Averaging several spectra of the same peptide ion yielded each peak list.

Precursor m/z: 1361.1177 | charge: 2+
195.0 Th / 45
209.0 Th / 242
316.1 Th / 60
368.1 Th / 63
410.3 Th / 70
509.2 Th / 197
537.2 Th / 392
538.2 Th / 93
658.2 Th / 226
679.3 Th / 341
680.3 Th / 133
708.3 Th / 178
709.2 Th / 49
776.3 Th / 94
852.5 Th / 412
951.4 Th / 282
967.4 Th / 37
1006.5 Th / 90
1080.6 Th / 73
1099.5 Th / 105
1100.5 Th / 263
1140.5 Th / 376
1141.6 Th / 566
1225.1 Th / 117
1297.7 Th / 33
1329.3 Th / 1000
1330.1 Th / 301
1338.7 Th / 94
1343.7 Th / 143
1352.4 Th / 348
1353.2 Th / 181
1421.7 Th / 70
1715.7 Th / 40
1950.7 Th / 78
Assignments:
- 658.2: y7
- 852.5: y9 +GH
- 951.4: y10 +V
- 1080.6: y11 +E
- 1338.7: y14 +GNS
- 1715.7: y17 +DDM[+15.9949]
- 209.0: b2 +AH
- 537.2: b6
- 1006.5: b11
- 410.3: a5
- 509.2: a6
- 679.3: a8
- 776.3: a9
- 1352.4: parent-18(2+)
- 538.2: b6 isotope
Sequence: AHGTAVGLPSDDDM[+15.9949]GNSEVGHNALGAGR (prob. 0.90)
Modifications: oxidation on M14
Molecular formula: C109H173N37O43S
Explained intensity: 44%

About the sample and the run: Derived from Zea mays. Note that fragmentation was by HCD. MS2 resolution: low (0.5 m/z tolerance).